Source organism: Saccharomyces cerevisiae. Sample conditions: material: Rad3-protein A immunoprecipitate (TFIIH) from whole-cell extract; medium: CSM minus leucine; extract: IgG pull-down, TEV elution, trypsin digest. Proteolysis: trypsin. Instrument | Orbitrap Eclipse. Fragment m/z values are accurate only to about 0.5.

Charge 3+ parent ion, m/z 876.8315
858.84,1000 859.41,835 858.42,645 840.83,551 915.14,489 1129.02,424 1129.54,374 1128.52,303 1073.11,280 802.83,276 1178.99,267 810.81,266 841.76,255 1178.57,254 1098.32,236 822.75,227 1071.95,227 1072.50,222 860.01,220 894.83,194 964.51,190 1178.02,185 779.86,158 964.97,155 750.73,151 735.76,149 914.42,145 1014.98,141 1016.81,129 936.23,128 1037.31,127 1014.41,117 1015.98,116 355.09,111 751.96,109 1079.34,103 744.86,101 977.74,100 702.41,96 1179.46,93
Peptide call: WSVLDTVLLTVISFHLIQAPFTK - 0.90
Modifications: none; Formula: C127H198N28O32; Monoisotopic mass: 2627.4727 Da; Precursor mass error: -0.0 ppm; Matched intensity: 22%; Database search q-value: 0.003; Source protein: Dol-P-Man:Man(7)GlcNAc(2)-PP-Dol alpha-1,6-mannosyltransferase (ALG12, P53730); Neutral mass: 2627.473 Da; Residues the ladder does not order: W1-S2, V7-L8, L9-K23
Annotated peaks: y15^2 at 858.42, y17^2 at 964.51, y18^2 at 1014.98, y19^2 at 1071.95, y20^2 at 1129.02, y21^2 at 1178.57, b6 at 702.41, b8 at 914.42, b3-H2O at 355.09